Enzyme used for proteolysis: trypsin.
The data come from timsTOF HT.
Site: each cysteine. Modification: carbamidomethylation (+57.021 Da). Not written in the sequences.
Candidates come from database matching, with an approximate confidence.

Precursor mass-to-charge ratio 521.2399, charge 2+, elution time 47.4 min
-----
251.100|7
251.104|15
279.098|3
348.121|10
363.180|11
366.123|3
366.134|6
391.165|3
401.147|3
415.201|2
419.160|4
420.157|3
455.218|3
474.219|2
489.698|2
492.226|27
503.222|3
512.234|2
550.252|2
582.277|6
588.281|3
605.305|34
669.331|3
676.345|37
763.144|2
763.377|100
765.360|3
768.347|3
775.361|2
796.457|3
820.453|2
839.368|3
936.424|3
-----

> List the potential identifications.
DYSAIEGMR (prob. 99%)

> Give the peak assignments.
a2 (251.104) | b2 (279.098) | b3-H2O (348.121) | y3 (363.180) | b3 (366.134) | b4-H2O (419.160) | y8-NH3++ (455.218) | y4-H2O (474.219) | y4 (492.226) | p-H2O++ (512.234) | b5 (550.252) | y5-NH3 (588.281) | y5 (605.305) | y6 (676.345) | y7 (763.377)

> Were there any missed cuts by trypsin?
It has none.

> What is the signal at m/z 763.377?
Peak at m/z 763.377, assigned y7: the last 7 residues (SAIEGMR), charge 1+.